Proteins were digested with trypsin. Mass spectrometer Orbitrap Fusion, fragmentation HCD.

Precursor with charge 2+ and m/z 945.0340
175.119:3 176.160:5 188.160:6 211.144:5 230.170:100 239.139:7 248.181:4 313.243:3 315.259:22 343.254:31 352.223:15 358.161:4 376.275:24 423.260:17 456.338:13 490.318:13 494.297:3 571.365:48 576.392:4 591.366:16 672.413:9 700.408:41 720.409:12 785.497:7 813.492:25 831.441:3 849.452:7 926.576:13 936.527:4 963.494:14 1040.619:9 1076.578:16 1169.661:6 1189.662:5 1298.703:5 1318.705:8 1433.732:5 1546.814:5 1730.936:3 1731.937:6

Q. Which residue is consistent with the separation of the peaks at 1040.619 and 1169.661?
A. Gap: 129.042 | Match: glutamate (E) | Residue mass: 129.043

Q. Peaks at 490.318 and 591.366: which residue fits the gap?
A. That is a gap of 101.048, so it matches threonine (T) (residue mass 101.048).

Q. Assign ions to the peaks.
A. 230.170 whole tag; 315.259 a1; 343.254 b1; 358.161 internal LDE; 376.275 y1; 456.338 b2; 490.318 y2; 571.365 b3; 591.366 y3; 672.413 a4; 700.408 b4; 720.409 y4; 785.497 a5; 813.492 b5; 831.441 y5-H2O; 849.452 y5; 926.576 b6; 936.527 prec-NH3 2+; 963.494 y6; 1040.619 b7; 1076.578 y7; 1169.661 b8; 1189.662 y8; 1298.703 b9; 1318.705 y9; 1433.732 y10; 1546.814 y11

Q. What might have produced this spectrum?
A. [+229.1629]-ILDEILNEETNK[+229.1629] (confidence 0.99)

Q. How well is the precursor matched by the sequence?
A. The calculated m/z comes out at 945.0352, for an error of -1.3 ppm.

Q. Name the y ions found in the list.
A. y1, y2, y3, y4, y5, y6, y7, y8, y9, y10 and y11.